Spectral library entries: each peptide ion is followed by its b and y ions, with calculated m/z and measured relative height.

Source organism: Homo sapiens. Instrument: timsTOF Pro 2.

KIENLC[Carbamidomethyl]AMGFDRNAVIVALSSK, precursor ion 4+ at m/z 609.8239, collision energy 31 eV
302.687 656 y6(2+)
379.697 545 b6(2+)
505.298 782 y5
598.356 500 b5
604.366 999 y6
717.451 389 y7
738.912 585 y14(2+)
758.387 338 b6
804.432 464 y15(2+)
810.885 353 b14(2+)
829.424 343 b7
839.951 636 y16(2+)
860.419 272 b15(2+)
1033.530 298 y19(2+)

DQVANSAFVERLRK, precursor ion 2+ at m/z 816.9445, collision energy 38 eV
244.093 999 b2
343.161 779 b3
414.198 922 b4
416.298 736 y3
528.241 900 b5
572.399 637 y4
615.273 933 b6
686.310 889 b7
800.510 582 y6
833.379 988 b8
947.578 406 y7
1061.490 110 b10
1105.648 483 y9
1217.591 900 b11
1290.728 99 y11
1330.675 878 b12

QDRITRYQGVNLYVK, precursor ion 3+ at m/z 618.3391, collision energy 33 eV
246.181 74 y2
385.717 92 b6(2+)
400.194 89 b3
409.245 110 y3
467.249 70 b7(2+)
513.278 68 b4
522.329 58 y4
531.278 6 b8(2+)
559.789 117 b9(2+)
609.323 146 b10(2+)
614.326 51 b5
620.346 69 y10(2+)
636.372 42 y5
666.344 140 b11(2+)
670.870 92 y11(2+)
722.886 712 b12(2+)
727.412 67 y12(2+)
735.440 20 y6
792.461 21 y7
804.418 999 b13(2+)
805.462 57 y13(2+)
853.952 366 b14(2+)
862.976 57 y14(2+)
920.520 15 y8
933.490 66 b7
1083.583 49 y9
1331.682 14 b11

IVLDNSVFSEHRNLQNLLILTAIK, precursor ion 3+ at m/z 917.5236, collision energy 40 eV
441.271 460 b4
555.314 258 b5
642.346 542 b6
658.450 183 y6
771.534 308 y7
812.926 433 b14(2+)
824.007 195 y14(2+)
888.483 215 b8
932.044 312 y16(2+)
933.977 386 b16(2+)
990.518 242 b17(2+)
1005.578 999 y17(2+)
1047.061 593 b18(2+)
1055.113 211 y18(2+)
1098.629 390 y19(2+)
1103.603 324 b19(2+)
1155.650 839 y20(2+)
1210.668 195 b21(2+)
1213.164 176 y21(2+)
1241.616 297 b11
1246.187 390 b22(2+)
1269.706 886 y22(2+)
1319.240 425 y23(2+)

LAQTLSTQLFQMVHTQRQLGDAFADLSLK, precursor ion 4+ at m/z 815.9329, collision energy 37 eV
313.187 999 b3
397.226 701 y7(2+)
414.235 612 b4
490.258 894 y9(2+)
527.319 862 b5
575.340 709 y5
614.351 338 b6
831.944 387 y15(2+)
843.457 548 b8
850.445 790 b15(2+)
864.483 387 y8
900.474 798 y16(2+)
914.475 653 b16(2+)
950.008 395 y17(2+)
979.509 846 y9
1079.557 830 y19(2+)
1149.615 443 y11
1153.092 790 y20(2+)
1209.634 822 y21(2+)
1234.639 806 b22(2+)
1277.674 846 y12

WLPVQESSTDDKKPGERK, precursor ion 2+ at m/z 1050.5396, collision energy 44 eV
397.223 560 b3
586.331 999 y5
714.426 178 y6
840.425 505 b7
842.521 611 y7
957.548 416 y8
1143.532 333 b10

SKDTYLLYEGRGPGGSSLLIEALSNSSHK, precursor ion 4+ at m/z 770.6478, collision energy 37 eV
216.134 660 b2
284.172 815 y2
286.643 999 y5(2+)
331.161 459 b3
371.204 643 y3
411.224 655 b7(2+)
422.220 700 y8(2+)
458.236 425 y4
486.741 568 y9(2+)
543.283 689 y10(2+)
572.279 632 y5
659.311 500 y6
708.356 339 b6
769.386 735 b14(2+)
771.910 534 y15(2+)
772.395 649 y7
843.432 500 y8
884.929 603 b17(2+)
941.471 603 b18(2+)
955.508 689 y19(2+)
972.474 729 y9
984.019 408 y20(2+)
984.504 379 b8
998.013 385 b19(2+)
1048.540 488 y21(2+)
1054.555 339 b20(2+)
1085.559 344 y10
1119.076 666 b21(2+)
1130.072 735 y22(2+)
1154.595 591 b22(2+)
1186.614 477 y23(2+)

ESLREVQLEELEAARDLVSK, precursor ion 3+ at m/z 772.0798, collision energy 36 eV
446.297 545 y4
478.264 999 b8(2+)
551.317 693 y10(2+)
615.310 699 b5
663.849 779 b11(2+)
714.378 545 b6
728.370 674 b12(2+)
763.888 760 b13(2+)
788.462 545 y7
799.407 748 b14(2+)
842.437 368 b7
859.500 55 y8
877.458 564 b15(2+)
934.971 723 b16(2+)
955.521 595 b8
988.542 368 y9
991.513 349 b17(2+)
1041.047 515 b18(2+)
1084.563 521 b9
1213.606 196 b10
1230.669 190 y11
1359.711 435 y12

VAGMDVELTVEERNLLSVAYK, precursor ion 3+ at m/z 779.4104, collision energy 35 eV
228.134 371 b3
310.176 303 y2
359.175 384 b4
381.213 470 y3
474.202 380 b5
532.317 512 y9(2+)
567.314 201 y5
573.270 406 b6
596.838 512 y10(2+)
680.398 265 y6
702.313 346 b7
710.893 999 y12(2+)
715.353 508 b13(2+)
761.417 43 y13(2+)
815.397 243 b8
817.959 406 y14(2+)
882.481 909 y15(2+)
932.015 730 y16(2+)
978.509 675 b18(2+)
989.528 785 y17(2+)
1055.048 580 y18(2+)
1083.559 802 y19(2+)
1119.078 346 y20(2+)

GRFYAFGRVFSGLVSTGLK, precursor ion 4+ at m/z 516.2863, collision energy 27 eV
298.153 266 b5(2+)
317.218 175 y3
361.198 196 b3
418.266 221 y4
478.248 258 b8(2+)
505.298 402 y5
524.262 131 b4
527.783 212 b9(2+)
595.299 252 b5
604.366 233 y6
632.375 191 y12(2+)
644.833 275 b11(2+)
660.885 177 y13(2+)
673.344 999 b12(2+)
729.886 699 b13(2+)
734.420 119 y14(2+)
769.938 160 y15(2+)
774.472 104 y8
779.420 19 b14(2+)
851.470 227 y16(2+)
1107.641 65 y11